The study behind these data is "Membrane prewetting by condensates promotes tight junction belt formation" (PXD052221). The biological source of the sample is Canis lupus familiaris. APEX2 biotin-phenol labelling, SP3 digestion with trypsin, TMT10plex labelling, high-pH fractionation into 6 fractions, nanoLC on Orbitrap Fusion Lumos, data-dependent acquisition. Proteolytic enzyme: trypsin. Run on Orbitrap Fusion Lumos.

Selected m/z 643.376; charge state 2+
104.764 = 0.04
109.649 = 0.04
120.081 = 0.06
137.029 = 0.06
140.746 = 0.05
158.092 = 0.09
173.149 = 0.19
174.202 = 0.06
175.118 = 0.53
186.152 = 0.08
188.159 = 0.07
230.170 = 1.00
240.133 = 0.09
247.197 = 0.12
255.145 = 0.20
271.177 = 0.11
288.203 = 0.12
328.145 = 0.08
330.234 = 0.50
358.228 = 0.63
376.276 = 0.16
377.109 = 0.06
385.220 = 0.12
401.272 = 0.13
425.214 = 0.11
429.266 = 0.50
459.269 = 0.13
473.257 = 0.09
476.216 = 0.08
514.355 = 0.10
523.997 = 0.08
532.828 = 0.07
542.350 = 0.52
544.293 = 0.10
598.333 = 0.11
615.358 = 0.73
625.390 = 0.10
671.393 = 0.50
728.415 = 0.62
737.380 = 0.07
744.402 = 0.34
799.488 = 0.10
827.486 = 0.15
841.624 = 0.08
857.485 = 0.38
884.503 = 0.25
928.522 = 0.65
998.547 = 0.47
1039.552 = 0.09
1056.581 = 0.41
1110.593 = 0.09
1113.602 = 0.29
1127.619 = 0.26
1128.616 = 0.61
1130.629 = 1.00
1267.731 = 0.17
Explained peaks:
175.118  y1
288.203  y2
459.269  y4
615.358  y6
744.402  y7
857.485  y8
928.522  y9
358.228  b1
429.266  b2
542.350  b3
671.393  b4
728.415  b5
827.486  b6
884.503  b7
998.547  b8
158.092  y1-NH3
271.177  y2-NH3
385.220  y3-NH3
598.333  y6-NH3
330.234  a1
401.272  a2
514.355  a3
799.488  a6
230.170  whole tag
Potential peptides:
1) [TMT6plex]-QAIEGVGNLR - confident, 99%
Modified residues: a TMT 6/10/11-plex tag on the N-terminus
Formula: C52[13C]4H97N16[15N]O17
Monoisotopic mass: 1284.7353 Da
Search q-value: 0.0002
Source protein: Transcription elongation factor SPT5 (SUPT5H, A0A8C0SID0)
Position in protein: 237-246
Order taken from the database: none